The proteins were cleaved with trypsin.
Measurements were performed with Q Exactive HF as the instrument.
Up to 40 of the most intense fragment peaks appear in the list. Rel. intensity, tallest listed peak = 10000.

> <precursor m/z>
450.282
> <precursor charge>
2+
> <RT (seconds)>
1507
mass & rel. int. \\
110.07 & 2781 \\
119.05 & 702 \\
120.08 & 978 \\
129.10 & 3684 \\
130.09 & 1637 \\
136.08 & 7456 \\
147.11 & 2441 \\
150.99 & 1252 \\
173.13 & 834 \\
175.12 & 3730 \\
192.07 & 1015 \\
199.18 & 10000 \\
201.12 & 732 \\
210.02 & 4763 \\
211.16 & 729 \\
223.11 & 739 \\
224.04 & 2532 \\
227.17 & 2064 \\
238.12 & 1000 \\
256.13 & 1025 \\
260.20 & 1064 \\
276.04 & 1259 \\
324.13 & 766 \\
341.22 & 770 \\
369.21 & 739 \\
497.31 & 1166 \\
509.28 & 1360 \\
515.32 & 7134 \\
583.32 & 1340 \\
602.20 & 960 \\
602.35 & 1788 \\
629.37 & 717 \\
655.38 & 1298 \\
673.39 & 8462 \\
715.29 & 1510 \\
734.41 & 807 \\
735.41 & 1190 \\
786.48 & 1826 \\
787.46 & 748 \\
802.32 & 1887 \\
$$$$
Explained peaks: 147.11 y1, 260.20 y2, 515.32 y5, 602.35 y6, 673.39 y7, 786.48 y8, 227.17 b2, 129.10 y1-H2O, 130.09 y1-NH3, 201.12 y4-NH3^2, 497.31 y5-H2O, 655.38 y7-H2O, 199.18 a2, 238.12 int ASP-H2O, 256.13 int ASP, 369.21 int IASP
ID: IIASPGTIK
Match probability: 99%
Modifications: none; Monoisotopic mass: 898.5488 Da; Backbone bonds with an ion: 6 of 8